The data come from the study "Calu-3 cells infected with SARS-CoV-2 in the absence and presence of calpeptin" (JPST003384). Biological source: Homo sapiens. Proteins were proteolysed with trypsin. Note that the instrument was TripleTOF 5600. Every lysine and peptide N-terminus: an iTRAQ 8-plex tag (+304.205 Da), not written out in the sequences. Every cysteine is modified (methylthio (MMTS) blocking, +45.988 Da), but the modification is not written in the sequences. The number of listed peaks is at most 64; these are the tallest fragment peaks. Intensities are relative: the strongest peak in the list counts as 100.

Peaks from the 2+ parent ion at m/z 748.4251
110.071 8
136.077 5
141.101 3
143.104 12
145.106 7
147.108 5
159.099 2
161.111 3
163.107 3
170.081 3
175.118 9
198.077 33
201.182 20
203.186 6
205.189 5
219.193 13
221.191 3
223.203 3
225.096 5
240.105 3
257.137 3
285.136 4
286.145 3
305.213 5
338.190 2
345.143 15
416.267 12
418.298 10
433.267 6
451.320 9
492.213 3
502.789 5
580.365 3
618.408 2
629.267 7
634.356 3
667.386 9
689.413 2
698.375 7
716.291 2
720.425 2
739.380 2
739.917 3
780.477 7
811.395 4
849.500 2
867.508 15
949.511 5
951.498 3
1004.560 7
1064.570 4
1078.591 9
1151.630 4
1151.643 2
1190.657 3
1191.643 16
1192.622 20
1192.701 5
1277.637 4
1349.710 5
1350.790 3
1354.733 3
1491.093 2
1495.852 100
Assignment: LEAAYLDLQR 90%
PTMs: only the fixed ones
Molecular formula: C60[13C]7H110N17[15N]O20
Monoisotopic mass: 1494.8349 Da
Bond coverage: 5 of 9
From protein: Tubulin-specific chaperone A (TBCA, O75347)
Location: 71-80
Taxon: Homo sapiens
Observed mass: 1494.836 Da
Order taken from the database: Y5-D7, L8-Q9
Peak identities: {"1495.852": "prec+", "416.267": "y3+", "418.298": "b1+", "175.118": "y1+", "136.077": "Imm-Y", "305.213": "tag ion", "949.511": "y8+", "739.917": "prec-NH3++", "689.413": "b4+"}